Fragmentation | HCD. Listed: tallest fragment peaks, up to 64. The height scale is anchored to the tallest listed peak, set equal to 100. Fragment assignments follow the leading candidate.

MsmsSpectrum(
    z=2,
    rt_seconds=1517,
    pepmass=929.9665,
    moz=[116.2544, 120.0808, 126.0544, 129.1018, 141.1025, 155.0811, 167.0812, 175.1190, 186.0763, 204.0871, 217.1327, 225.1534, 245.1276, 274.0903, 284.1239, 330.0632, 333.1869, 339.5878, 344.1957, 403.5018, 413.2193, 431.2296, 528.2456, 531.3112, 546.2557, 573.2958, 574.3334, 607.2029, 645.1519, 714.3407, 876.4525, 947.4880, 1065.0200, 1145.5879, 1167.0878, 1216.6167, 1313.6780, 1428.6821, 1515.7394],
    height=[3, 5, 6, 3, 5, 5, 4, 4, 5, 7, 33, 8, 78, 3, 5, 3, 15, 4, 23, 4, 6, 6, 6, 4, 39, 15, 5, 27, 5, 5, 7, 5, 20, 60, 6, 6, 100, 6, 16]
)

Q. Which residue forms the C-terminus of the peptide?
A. R, that is, arginine.

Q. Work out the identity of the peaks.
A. y1 (175.1190) | y3 (333.1869) | y6 (574.3334) | y9 (876.4525) | y10 (947.4880) | y12 (1145.5879) | y12++ (573.2958) | y13 (1216.6167) | y14 (1313.6780) | y16 (1515.7394) | b2 (245.1276) | b3 (344.1957) | b4 (431.2296) | b5 (546.2557) | b7 (714.3407) | b4-H2O (413.2193) | b5-H2O (528.2456) | a2 (217.1327) | internal-DPA (284.1239) | immonium F (120.0808)

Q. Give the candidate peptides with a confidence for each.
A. PFVSDPAPTASSQAAVSAR (high)

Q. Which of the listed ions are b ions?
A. b2, b3, b4, b5 and b7.

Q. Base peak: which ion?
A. The peak at m/z 1313.6780 is assigned to y14, which represents the last 14 residues (PAPTASSQAAVSAR), charge 1+.

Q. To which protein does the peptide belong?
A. Syntaxin-binding protein 2 (STXBP2, Q15833), residues 497 to 515.

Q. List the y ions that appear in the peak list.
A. y1, y3, y6, y9, y10, y12, y13, y14 and y16.